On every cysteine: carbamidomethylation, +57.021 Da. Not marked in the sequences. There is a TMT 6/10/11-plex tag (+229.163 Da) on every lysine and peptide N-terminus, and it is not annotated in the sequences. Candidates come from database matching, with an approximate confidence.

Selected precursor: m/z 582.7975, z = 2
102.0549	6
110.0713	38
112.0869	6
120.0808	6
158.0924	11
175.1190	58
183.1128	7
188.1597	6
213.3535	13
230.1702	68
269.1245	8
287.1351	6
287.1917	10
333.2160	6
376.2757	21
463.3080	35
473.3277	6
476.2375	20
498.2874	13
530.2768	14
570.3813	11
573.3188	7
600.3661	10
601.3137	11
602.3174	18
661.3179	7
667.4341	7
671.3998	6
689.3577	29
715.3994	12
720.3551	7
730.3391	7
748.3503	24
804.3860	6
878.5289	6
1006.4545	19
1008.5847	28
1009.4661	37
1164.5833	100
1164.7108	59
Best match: MDQGSIER 99%
Mods: only the fixed ones
Calculated mass: 1163.5808 Da
Mass error: -0.3 ppm
Cleavages seen: 5 of 7
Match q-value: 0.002
Assigned peaks: 102.05 E immonium | 112.09 R-NH3 immonium | 158.09 y1-NH3 | 175.12 y1 | 230.17 whole tag | 287.14 y2-NH3 | 333.22 a1 | 476.24 b2 | 661.32 b4 | 689.36 y6 | 720.36 a5 | 730.34 b5-H2O | 748.35 b5 | 804.39 y7 | 1164.58 p

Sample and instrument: Species: Homo sapiens. The sample: material: esophageal biopsy; multiplexed: Barrett's esophagus, paired adjacent normal and non-Barrett's control biopsies. Cleavage enzyme: trypsin. What were the spectra measured on? Q Exactive HF-X. Fragment m/z values are singly charged equivalents where a charge could be assigned, and as recorded otherwise.